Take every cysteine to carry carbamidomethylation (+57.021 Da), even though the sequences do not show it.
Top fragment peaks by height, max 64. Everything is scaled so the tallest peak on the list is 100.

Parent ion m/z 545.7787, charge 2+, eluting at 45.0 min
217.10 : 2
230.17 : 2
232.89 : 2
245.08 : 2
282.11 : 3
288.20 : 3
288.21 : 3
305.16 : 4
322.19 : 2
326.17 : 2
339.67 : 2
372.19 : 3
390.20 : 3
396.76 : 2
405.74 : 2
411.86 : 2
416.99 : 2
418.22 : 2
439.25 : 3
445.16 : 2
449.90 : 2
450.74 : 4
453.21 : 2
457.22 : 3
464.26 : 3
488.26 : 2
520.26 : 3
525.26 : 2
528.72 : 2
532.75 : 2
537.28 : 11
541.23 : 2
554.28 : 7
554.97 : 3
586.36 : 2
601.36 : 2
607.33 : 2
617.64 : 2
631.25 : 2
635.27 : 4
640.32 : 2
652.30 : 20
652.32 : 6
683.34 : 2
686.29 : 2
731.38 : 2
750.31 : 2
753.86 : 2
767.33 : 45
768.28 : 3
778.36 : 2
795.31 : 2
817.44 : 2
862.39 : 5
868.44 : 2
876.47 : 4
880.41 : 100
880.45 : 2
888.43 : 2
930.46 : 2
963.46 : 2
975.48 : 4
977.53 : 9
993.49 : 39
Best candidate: PLLDDSQFR
Estimated confidence: 99%
Not ruled out: none in contention
Molecular formula: C48H75N13O16 | Precursor error: -2.4 ppm | Bond coverage: 6 of 8 | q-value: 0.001 | Source protein: Carnitine O-palmitoyltransferase 2, mitochondrial (CPT2, Q2KJB7)
Fragment assignments: 305.16: y2-NH3 | 322.19: y2 | 439.25: b4 | 457.22: internal LLDD | 520.26: y4-NH3 | 537.28: y4 | 554.28: b5 | 635.27: y5-NH3 | 652.30: y5 | 750.31: y6-NH3 | 767.33: y6 | 862.39: y7-H2O | 880.41: y7 | 975.48: y8-H2O | 993.49: y8

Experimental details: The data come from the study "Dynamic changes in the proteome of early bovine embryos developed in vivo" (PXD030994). Organism: Bos taurus. Sample conditions: strain: Holstein (donor dams); material: pooled embryos; setting: developed in vivo; time: 8-12 cell stage. The proteins were cleaved with trypsin. Mass spectrometer: timsTOF Pro.